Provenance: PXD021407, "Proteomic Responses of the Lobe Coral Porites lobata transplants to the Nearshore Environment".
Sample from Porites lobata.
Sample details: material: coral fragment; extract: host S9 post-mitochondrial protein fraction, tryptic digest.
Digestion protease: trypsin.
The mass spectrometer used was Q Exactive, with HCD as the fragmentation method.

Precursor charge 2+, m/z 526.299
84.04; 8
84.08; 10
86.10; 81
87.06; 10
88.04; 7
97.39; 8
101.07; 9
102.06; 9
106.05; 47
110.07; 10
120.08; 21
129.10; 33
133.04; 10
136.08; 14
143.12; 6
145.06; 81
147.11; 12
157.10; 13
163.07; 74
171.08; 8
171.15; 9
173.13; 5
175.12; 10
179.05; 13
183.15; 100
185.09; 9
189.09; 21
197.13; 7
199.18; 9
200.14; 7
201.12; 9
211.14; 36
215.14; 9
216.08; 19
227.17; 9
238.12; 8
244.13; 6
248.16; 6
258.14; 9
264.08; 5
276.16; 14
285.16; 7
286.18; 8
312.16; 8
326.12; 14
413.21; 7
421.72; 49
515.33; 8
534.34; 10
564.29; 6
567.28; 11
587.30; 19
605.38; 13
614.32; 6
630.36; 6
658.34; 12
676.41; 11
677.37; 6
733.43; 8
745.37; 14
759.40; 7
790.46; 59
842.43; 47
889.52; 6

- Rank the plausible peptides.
  ILVHAAAGGVGS (99%)

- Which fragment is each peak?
  86.10: imm. L/I, 88.04: y(1)-H2O, 106.05: y(1), 110.07: imm. H, 145.06: y(2)-H2O, 163.07: y(2), 199.18: a(2), 227.17: b(2), 244.13: y(3)-H2O, 285.16: int(AGGV), 413.21: y(10)²⁺, 534.34: b(5), 605.38: b(6), 676.41: b(7), 733.43: b(8), 790.46: b(9), 889.52: b(10)